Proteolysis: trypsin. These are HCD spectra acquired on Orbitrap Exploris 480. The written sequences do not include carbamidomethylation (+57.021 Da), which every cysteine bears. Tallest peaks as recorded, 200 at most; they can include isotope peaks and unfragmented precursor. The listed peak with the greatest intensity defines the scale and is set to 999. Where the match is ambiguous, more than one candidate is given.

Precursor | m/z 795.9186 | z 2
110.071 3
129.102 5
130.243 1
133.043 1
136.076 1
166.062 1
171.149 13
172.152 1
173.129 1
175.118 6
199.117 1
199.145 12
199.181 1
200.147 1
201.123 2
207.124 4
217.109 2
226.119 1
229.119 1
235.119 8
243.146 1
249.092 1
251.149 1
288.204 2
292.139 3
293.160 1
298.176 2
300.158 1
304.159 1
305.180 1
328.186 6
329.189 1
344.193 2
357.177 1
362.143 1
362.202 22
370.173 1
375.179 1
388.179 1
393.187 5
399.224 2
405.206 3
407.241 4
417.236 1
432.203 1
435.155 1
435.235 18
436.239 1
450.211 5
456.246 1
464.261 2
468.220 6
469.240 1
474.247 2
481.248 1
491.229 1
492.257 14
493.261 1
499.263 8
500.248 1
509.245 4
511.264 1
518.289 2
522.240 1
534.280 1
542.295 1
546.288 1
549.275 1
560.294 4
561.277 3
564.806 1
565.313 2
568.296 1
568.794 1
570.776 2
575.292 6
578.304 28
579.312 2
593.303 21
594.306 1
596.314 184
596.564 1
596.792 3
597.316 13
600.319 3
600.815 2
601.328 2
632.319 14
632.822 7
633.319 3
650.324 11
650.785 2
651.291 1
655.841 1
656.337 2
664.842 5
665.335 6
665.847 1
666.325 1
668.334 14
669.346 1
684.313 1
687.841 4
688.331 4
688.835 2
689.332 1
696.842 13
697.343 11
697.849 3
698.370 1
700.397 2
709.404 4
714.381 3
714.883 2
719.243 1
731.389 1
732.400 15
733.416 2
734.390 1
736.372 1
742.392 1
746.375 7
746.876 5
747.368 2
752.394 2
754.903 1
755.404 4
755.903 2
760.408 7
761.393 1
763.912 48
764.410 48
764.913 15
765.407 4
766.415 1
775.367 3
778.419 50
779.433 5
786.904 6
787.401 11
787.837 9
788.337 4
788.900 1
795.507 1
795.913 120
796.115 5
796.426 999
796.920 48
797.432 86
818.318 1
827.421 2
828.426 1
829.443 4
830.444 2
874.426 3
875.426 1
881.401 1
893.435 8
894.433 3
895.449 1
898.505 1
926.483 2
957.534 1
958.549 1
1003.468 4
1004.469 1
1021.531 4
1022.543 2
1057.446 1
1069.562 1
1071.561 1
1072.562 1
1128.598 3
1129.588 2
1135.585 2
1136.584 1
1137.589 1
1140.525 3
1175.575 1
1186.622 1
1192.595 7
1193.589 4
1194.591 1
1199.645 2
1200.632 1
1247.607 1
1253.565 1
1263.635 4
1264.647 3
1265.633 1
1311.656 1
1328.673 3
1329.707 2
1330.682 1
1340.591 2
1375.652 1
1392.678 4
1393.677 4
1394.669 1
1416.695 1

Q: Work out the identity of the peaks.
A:
175.118	y1
304.159	y2
405.206	y3
518.289	y4
665.335	y5
893.435	y7
1021.531	y8
511.264	y8^2
1135.585	y9
568.296	y9^2
1192.595	y10
596.792	y10^2
1263.635	y11
632.319	y11^2
1392.678	y12
696.842	y12^2
746.375	y13^2
199.145	b2
328.186	b3
399.224	b4
456.246	b5
698.370	b7
827.421	b8
926.483	b9
1186.622	b11
1416.695	b13
388.179	y3-NH3
601.328	y5-CH4SO
700.397	y6-CH4SO
747.368	y6-NH3
829.443	y7-CH4SO
957.534	y8-CH4SO
1128.598	y10-CH4SO
1175.575	y10-NH3
564.806	y10-CH4SO^2
600.319	y11-CH4SO^2
1328.673	y12-CH4SO
1375.652	y12-NH3
664.842	y12-CH4SO^2
687.841	y12-H2O^2
688.331	y12-NH3^2
171.149	a2
763.912	parent-CH4SO^2
786.904	parent-H2O^2
787.401	parent-NH3^2
795.913	parent^2
172.152	a2 M+1
200.147	b2 M+1
329.189	b3 M+1
568.794	y9^2 M+1
600.815	y11-CH4SO^2 M+1
632.822	y11^2 M+1
633.319	y11^2 M+2
688.835	y12-NH3^2 M+1
689.332	y12-NH3^2 M+2
697.343	y12^2 M+1
697.849	y12^2 M+2
746.876	y13^2 M+1
764.410	parent-CH4SO^2 M+1
764.913	parent-CH4SO^2 M+2
828.426	b8 M+1
830.444	y7-CH4SO M+1
894.433	y7 M+1
1022.543	y8 M+1
1136.584	y9 M+1
1137.589	y9 M+2
1193.589	y10 M+1
1194.591	y10 M+2
1264.647	y11 M+1
1393.677	y12 M+1
1394.669	y12 M+2

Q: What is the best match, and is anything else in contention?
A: VVEAGNKEVM(ox)ITER
Est. probability: 90%
Other contenders: -

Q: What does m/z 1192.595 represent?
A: The peak at m/z 1192.595 belongs to y10, i.e. the last 10 residues (GNKEVMITER), charge 1+.

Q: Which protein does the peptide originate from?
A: 3-deoxy-8-phosphooctulonate synthase (DWW10_02560, A0A412YHS1, Bacteroides intestinalis), residues 148 to 161 (shared; other genes: 4).

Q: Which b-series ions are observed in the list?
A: b2, b3, b4, b5, b7, b8, b9, b11 and b13.